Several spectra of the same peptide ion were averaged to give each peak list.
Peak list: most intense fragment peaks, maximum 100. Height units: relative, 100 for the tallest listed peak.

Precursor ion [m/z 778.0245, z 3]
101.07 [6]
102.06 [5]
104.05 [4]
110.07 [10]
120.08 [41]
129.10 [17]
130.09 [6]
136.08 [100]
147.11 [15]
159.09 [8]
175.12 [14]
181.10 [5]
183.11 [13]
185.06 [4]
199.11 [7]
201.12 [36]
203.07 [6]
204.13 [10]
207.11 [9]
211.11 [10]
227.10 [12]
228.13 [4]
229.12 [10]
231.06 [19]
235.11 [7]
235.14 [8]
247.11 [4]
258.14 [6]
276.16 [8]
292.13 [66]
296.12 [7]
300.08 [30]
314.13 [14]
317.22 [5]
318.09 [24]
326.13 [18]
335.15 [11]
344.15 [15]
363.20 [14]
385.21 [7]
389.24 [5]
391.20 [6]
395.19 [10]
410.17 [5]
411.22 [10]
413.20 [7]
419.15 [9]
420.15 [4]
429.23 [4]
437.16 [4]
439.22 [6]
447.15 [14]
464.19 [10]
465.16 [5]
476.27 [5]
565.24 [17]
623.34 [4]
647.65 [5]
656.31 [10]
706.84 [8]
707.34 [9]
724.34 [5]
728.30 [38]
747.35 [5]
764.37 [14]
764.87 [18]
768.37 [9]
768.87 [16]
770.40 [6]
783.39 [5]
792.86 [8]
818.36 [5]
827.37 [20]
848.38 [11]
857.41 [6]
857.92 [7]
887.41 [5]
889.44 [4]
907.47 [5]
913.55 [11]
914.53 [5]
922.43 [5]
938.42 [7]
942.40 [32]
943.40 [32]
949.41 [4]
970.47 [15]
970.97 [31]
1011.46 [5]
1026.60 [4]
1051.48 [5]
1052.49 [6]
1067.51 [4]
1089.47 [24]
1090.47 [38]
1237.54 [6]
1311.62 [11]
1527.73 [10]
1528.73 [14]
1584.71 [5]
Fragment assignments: 101.07: imm Q, 102.06: a1+, 110.07: imm H, 120.08: imm F, 129.10: y1-H2O+, 130.09: y1-NH3+, 136.08: imm Y, 147.11: y1+, 201.12: a2+, 211.11: b2-H2O+, 229.12: b2+, 258.14: y2-H2O+, 276.16: y2+, 296.12: int DTP-H2O, 314.13: int DTP, 326.13: b3-H2O+, 344.15: b3+, 389.24: y3+, 439.22: b4-H2O+, 623.34: y5+, 656.31: y10++, 706.84: y11++, 707.34: y11++ M+1, 770.40: y6+, 792.86: y13++, 848.38: y14-NH3++, 889.44: y7-H2O+, 907.47: y7+, 938.42: y15++, 1052.49: y17++, 1067.51: y8+, 1311.62: y10+, 1584.71: y13+
First choice: EVDIYQGDTPFC(+57.02)HFAYLEK 50% / EVDIYQGDTPFC(+57.02)HFAYIEK 50%

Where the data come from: Species of origin: Escherichia coli. Precursors were fragmented using HCD.